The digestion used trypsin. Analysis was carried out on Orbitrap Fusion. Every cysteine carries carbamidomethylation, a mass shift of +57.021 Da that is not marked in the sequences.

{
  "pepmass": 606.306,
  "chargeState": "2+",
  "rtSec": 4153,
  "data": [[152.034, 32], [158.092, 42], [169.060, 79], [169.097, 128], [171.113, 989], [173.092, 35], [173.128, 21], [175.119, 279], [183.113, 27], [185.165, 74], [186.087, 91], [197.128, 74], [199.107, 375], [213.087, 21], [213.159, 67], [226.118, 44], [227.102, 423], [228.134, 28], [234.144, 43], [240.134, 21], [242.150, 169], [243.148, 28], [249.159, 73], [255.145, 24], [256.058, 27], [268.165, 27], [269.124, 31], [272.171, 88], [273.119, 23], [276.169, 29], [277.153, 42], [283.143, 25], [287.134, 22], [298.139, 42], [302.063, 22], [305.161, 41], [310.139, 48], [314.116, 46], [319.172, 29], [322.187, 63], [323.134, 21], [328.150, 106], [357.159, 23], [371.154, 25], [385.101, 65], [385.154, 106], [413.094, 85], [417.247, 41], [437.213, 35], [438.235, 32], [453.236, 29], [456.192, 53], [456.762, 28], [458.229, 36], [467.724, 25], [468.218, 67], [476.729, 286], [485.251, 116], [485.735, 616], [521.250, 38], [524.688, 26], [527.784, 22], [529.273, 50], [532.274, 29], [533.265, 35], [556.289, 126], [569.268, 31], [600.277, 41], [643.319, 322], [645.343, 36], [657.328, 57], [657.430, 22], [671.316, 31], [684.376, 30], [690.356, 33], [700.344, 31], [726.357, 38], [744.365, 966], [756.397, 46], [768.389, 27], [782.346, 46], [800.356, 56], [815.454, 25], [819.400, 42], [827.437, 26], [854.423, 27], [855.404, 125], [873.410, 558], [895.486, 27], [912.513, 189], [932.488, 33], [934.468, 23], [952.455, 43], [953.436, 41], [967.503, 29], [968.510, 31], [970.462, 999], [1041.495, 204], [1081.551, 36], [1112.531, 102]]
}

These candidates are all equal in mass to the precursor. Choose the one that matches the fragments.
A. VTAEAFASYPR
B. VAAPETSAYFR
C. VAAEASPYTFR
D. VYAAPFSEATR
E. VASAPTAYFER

Choice B, VAAPETSAYFR.

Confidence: 99%
Fragment annotation:
175.119 → y1
322.187 → y2
485.251 → y3
556.289 → y4
643.319 → y5
744.365 → y6
873.410 → y7
437.213 → y7^2
970.462 → y8
485.735 → y8^2
1041.495 → y9
521.250 → y9^2
1112.531 → y10
171.113 → b2
242.150 → b3
158.092 → y1-NH3
305.161 → y2-NH3
468.218 → y3-NH3
726.357 → y6-H2O
855.404 → y7-H2O
952.455 → y8-H2O
953.436 → y8-NH3
476.729 → y8-H2O^2
169.097 → internal AP
199.107 → internal PE-CO
227.102 → internal PE
240.134 → internal AAP
298.139 → internal APE
310.139 → internal PET-H2O
328.150 → internal PET
Apparently also in the isolation window: KNLSSELGFSK (2+), giving y2 234.144, y4 438.235, y8 854.423, y9 967.503, y10 1081.551